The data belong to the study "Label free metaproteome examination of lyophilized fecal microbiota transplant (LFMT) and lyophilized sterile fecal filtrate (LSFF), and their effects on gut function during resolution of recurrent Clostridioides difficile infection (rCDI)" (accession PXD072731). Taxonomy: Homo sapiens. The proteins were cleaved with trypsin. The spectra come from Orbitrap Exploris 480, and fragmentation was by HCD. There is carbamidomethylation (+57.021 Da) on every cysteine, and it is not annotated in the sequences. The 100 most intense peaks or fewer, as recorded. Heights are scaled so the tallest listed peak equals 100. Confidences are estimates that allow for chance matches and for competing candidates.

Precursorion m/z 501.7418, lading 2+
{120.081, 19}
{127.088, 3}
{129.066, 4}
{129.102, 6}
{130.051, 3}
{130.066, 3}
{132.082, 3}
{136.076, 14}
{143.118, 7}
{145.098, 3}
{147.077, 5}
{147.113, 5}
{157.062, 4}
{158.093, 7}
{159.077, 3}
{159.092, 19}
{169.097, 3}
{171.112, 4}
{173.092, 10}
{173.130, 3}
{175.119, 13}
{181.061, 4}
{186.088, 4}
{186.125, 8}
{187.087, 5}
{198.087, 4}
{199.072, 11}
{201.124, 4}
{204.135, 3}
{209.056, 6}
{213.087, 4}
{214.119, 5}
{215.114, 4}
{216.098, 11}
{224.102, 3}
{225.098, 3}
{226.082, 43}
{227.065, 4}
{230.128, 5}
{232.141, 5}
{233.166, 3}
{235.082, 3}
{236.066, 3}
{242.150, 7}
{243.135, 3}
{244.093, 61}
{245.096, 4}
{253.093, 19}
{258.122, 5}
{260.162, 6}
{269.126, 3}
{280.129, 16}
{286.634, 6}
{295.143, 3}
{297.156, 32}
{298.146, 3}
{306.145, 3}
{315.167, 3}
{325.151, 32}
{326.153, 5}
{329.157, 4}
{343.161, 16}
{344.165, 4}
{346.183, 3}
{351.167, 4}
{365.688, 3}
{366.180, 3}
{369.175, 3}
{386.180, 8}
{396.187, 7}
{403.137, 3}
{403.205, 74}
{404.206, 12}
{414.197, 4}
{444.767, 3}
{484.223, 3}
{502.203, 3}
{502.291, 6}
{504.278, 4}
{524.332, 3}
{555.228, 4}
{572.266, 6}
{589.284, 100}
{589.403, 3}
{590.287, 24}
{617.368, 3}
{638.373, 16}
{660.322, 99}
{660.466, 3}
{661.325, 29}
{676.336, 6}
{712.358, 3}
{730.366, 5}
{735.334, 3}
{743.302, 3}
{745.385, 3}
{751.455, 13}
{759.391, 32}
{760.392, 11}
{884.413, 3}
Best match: ENVAWGNGR
Estimated confidence: very high
Modified residues: none | Elemental formula: C42H63N15O14 | Calculated mass: 1001.4679 Da | Share of listed intensity explained: 66% | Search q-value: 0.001 | Protein match: IgGFc-binding protein (FCGBP, Q9Y6R7) | Organism: Homo sapiens | Measured neutral mass: 1001.469 Da
Fragment matches:
mz,ion
175.119,y1
232.141,y2
346.183,y3
403.205,y4
589.284,y5
295.143,y5++
660.322,y6
759.391,y7
244.093,b2
343.161,b3
414.197,b4
158.093,y1-NH3
215.114,y2-NH3
329.157,y3-NH3
386.180,y4-NH3
286.634,y5-NH3++
226.082,b2-H2O
227.065,b2-NH3
325.151,b3-H2O
396.187,b4-H2O
216.098,a2
315.167,a3
143.118,internal-VA-CO
171.112,internal-VA
186.125,internal-NV-CO
214.119,internal-NV
230.128,internal-AW-CO
258.122,internal-AW
159.092,imm W
245.096,b2 iso1
326.153,b3-H2O iso1
344.165,b3 iso1
404.206,y4 iso1
590.287,y5 iso1
661.325,y6 iso1
760.392,y7 iso1